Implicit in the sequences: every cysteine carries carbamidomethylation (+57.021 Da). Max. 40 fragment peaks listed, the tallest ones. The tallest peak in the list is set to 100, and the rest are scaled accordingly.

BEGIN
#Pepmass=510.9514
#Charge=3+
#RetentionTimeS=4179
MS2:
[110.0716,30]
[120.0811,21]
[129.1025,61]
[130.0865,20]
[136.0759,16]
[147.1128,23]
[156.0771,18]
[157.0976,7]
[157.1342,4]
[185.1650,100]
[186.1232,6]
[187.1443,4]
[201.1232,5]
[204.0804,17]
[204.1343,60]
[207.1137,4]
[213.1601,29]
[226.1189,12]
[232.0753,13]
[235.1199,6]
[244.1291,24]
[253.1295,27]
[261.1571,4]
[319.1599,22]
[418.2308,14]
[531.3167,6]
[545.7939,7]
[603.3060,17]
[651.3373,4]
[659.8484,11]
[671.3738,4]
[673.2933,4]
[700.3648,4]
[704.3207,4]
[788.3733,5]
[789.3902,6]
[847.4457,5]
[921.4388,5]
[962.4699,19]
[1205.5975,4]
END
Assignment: IVIDKDNTTIVDGK
Confidence: 99%
Formula: C66H115N17O24
Matched intensity: 67%
Bonds covered: 10 of 13
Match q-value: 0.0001
Organism: Helicobacter pylori
Observed mass: 1529.832 Da
Residues the ladder does not order: I1-V2, N7-T9
Peaks accounted for: {"y1": 147.11, "y2": 204.13, "y3": 319.16, "y4": 418.23, "y5": 531.32, "y8": 847.45, "y9": 962.47, "y10^2": 545.79, "y11": 1205.60, "y11^2": 603.31, "y12^2": 659.85, "b2": 213.16, "y1-H2O": 129.10, "y1-NH3": 130.09, "y2-H2O": 186.12, "y12-NH3^2": 651.34, "y13-H2O^2": 700.36, "a2": 185.17, "DK internal": 244.13}

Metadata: Sample details: organism: Helicobacter pylori. Cleavage enzyme: trypsin.